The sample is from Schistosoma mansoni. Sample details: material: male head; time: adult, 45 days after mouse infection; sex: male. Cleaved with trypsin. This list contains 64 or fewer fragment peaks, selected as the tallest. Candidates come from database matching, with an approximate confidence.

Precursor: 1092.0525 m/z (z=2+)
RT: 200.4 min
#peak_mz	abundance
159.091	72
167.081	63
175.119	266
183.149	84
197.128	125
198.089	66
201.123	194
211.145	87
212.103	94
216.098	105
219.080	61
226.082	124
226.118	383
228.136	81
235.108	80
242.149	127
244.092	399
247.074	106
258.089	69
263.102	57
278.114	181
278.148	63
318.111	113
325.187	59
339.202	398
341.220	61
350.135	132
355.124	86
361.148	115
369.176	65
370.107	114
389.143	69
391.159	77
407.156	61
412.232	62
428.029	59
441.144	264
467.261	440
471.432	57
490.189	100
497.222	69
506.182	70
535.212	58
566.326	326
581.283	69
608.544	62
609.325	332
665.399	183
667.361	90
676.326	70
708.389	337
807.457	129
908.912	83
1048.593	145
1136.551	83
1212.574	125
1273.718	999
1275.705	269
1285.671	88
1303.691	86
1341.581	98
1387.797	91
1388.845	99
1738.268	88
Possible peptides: {"AGYNEFDLPQLQVVSDFLK": 0.90}
Mods: none
Error: -1.9 ppm
Intensity explained: 41%
Backbone bonds with an ion: 6 of 18
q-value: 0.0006
From protein: Tryptophan hydroxylase (TPH, O96370)
Residues: 242-260
Protein's organism: Schistosoma mansoni
Neutral mass: 2182.090 Da
Order not shown by the fragments: A1-E5, F6-L8, P9-Q10, L11-Q12, S15-K19
Peak labels: 339.202 is internal LPQ; 350.135 is internal SDF; 389.143 is b4-17; 391.159 is internal NEF; 407.156 is internal YNE; 467.261 is internal PQLQ; 506.182 is internal NEFD; 535.212 is b5; 566.326 is internal PQLQV; 609.325 is y5; 665.399 is internal PQLQVV; 708.389 is y6; 807.457 is y7; 1048.593 is y9; 1273.718 is y11